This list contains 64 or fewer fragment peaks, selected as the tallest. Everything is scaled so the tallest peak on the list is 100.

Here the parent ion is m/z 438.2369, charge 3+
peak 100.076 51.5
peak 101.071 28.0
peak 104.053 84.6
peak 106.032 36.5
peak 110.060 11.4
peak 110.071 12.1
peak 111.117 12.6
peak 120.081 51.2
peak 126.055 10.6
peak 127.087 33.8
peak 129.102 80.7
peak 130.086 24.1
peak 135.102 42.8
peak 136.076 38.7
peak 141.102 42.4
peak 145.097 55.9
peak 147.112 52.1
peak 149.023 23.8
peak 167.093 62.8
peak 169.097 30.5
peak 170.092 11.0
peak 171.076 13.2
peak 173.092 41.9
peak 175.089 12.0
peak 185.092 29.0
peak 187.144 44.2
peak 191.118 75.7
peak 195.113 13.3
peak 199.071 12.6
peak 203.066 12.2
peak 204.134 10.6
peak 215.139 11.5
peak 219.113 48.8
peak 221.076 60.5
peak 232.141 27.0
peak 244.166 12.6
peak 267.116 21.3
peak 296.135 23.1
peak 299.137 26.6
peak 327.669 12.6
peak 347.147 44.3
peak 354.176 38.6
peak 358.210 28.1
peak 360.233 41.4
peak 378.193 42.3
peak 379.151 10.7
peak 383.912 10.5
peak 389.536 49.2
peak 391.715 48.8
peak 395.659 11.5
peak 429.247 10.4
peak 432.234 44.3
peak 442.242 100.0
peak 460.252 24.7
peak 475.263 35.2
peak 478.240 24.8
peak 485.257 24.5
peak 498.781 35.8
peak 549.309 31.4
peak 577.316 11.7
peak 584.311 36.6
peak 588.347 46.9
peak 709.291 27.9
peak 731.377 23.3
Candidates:
  QSTITH[Carbamidomethyl]IDGRK [0.90]
Modified residues: carbamidomethylation on H6; Chemical formula: C54H93N19O19; Mass error: -0.5 ppm; Protein: Large ribosomal subunit protein uL18 (rplR, P56043); Protein positions: 53-63; Organism: Helicobacter pylori; Observed mass: 1311.689 Da
Fragment ions: y7++ = 442.242, y1-H2O = 129.102, y1 = 147.112, y6++ = 391.715, y5 = 588.347, prec-H2O+++ = 432.234, y3 = 360.233, b6-H2O++ = 354.176, y10-NH3++ = 584.311, y8++ = 498.781, y4 = 475.263, y9++ = 549.309, a1 = 101.071, b3-H2O = 299.137, y1-NH3 = 130.086, b2-NH3 = 199.071, H immonium = 110.071

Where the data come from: Experimental condition: organism: Helicobacter pylori. Proteins were subjected to digestion with trypsin.